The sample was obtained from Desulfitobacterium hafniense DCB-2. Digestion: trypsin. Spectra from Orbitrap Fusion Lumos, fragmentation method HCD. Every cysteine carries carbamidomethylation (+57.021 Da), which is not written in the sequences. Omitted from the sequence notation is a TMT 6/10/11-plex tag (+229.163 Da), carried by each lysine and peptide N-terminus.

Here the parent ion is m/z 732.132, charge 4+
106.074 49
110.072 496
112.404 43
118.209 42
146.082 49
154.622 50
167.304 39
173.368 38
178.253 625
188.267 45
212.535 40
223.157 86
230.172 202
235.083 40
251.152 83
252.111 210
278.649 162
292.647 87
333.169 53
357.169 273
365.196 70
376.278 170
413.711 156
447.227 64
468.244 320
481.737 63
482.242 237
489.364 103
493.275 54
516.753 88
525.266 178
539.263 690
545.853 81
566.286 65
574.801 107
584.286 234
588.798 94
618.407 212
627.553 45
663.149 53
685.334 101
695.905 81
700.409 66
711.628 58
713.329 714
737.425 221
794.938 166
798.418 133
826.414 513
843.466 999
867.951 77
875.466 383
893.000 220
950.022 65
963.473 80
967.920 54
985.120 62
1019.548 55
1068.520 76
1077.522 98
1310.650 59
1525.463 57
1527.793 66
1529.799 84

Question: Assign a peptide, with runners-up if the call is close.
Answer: GCHELHNVPDM[+15.9949]GNEKDEIK (prob. 99%)

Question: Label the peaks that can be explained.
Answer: 376.278 = y1, 489.364 = y2, 618.407 = y3, 545.853 = y5²⁺, 695.905 = y8²⁺, 875.466 = y11²⁺, 447.227 = b2, 584.286 = b3, 292.647 = b3²⁺, 713.329 = b4, 357.169 = b4²⁺, 826.414 = b5, 413.711 = b5²⁺, 963.473 = b6, 482.242 = b6²⁺, 1077.522 = b7, 539.263 = b7²⁺, 588.798 = b8²⁺, 843.466 = y11-CH4SO²⁺, 685.334 = a4, 798.418 = a5, 223.157 = int(LH-CO), 251.152 = int(LH), 252.111 = int(HN), 365.196 = int(LHN), 110.072 = immonium H, 230.172 = tag ion

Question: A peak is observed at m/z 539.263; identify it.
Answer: m/z 539.263 = b7²⁺; the first 7 residues (GCHELHN), charge 2+.

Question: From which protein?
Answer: 4Fe-4S ferredoxin iron-sulfur binding domain protein (Dhaf_0259, B8G0Q8), residues 71 to 89.

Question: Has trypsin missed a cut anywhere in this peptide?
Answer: After K15; 1 in total.